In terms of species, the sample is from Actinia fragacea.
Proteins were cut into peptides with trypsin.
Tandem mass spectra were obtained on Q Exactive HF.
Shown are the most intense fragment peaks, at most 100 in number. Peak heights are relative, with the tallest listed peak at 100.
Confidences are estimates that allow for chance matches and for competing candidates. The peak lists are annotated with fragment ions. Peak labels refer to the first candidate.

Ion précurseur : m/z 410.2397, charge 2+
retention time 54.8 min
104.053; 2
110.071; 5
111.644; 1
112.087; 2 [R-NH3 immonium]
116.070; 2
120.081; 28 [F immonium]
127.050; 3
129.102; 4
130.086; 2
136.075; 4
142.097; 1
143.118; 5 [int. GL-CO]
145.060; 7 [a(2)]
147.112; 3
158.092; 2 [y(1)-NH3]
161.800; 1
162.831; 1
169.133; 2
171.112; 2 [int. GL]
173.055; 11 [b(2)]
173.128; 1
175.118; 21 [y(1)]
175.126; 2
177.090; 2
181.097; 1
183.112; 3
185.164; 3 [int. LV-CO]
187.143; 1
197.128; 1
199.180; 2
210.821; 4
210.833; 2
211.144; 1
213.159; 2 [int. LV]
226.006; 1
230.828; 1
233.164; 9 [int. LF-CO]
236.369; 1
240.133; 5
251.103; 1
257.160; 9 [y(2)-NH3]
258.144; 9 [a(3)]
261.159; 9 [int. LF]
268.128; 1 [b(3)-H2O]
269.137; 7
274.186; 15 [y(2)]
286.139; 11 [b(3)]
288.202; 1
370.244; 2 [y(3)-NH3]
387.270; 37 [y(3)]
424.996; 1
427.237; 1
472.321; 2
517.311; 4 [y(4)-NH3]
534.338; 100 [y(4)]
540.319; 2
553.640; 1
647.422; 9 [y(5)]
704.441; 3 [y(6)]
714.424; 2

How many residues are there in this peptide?
7 residues long.

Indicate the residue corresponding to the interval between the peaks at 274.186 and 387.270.
Difference 113.084, in line with leucine or isoleucine (L/I) (residue mass 113.084).

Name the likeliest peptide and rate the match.
  DGLFLVR: 99%

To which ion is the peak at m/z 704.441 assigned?
m/z 704.441 is labelled y(6), which refers to the last 6 residues (GLFLVR), charge 1+.